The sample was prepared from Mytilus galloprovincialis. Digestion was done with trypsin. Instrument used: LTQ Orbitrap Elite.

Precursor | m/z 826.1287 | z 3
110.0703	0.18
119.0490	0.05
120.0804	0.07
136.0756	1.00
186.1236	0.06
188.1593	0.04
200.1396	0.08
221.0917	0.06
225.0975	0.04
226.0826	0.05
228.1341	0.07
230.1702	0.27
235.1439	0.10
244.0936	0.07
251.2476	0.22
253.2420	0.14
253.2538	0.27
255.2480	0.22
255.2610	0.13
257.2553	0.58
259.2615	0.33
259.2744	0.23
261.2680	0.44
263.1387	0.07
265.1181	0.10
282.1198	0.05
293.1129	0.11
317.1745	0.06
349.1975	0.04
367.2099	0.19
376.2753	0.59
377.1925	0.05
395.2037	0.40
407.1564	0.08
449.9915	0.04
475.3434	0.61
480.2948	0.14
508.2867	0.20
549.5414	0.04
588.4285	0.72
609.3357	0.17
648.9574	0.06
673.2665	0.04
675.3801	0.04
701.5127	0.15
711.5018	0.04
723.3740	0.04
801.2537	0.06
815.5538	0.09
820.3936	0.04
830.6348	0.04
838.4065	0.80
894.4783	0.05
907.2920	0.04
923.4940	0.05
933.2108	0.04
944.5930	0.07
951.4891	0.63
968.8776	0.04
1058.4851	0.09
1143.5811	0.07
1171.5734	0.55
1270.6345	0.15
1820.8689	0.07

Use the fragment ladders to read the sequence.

At charge 3+, a precursor m/z of 826.1287 gives a neutral mass of 2475.364 Da.

y series, read from the C-terminus, beginning at water plus a proton (19.018):
y1 376.2753: +357.2575 = K(+229.16)
y2 475.3434: +99.0681 = V
y3 588.4285: +113.0851 = L/I
y4 701.5127: +113.0842 = L/I
y5 815.5538: +114.0411 = N
y6 944.5930: +129.0392 = E
Taking the last y ion from MH+ leaves 1531.78 = a gap, not read here

b ladder (N-terminus first), start = proton (1.007):
b? 395.2037: +394.1964 = a gap, not read here
b? 508.2867: +113.0830 = L/I
b? 609.3357: +101.0490 = T
b? 723.3740: +114.0383 = a mass that would fit N, or G + G
b? 838.4065: +115.0325 = D
b? 951.4891: +113.0826 = L/I
b? 1171.5734: +220.0843 = a gap, perhaps G + Y
b? 1270.6345: +99.0611 = V

b 1270.6345 plus y 944.5930 differs from the neutral mass plus two protons by 262.15 = a gap, perhaps V + Y

These singly charged ions give only part of the sequence: [394.1964]LT[114.0383]DL[220.0843]V[262.15]ENLLVK(tmt). Each L may be isoleucine.

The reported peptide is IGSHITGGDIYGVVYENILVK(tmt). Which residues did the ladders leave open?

IGSH accounts for the 394.1964 gap (calc. 394.196).
GG accounts for the 114.0383 gap (calc. 114.043).
YG accounts for the 220.0843 gap (calc. 220.085).
VY accounts for the 262.15 gap (calc. 262.132).
Its calculated mass is 2475.358 Da, and the precursor gives 2475.364.

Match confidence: 99%
Peak identities:
mz,ion
136.0756,imm. Y
838.4065,b(9)
588.4285,y(3)
951.4891,b(10)
475.3434,y(2)
376.2753,y(1)
1171.5734,b(12)
395.2037,b(4)
230.1702,whole tag
508.2867,b(5)
367.2099,a(4)
110.0703,imm. H
609.3357,b(6)
1270.6345,b(13)
701.5127,y(4)
480.2948,a(5)
293.1129,int YE
235.1439,int VY-CO
265.1181,int YE-CO
815.5538,y(5)
200.1396,int NI-CO
407.1564,int YEN
1143.5811,a(12)
228.1341,int NI
944.5930,y(6)
263.1387,int VY
244.0936,int EN
221.0917,int YG
923.4940,a(10)
282.1198,int GSH
377.1925,b(4)-H2O
226.0826,int EN-H2O
820.3936,b(9)-H2O
723.3740,b(8)
225.0975,int SH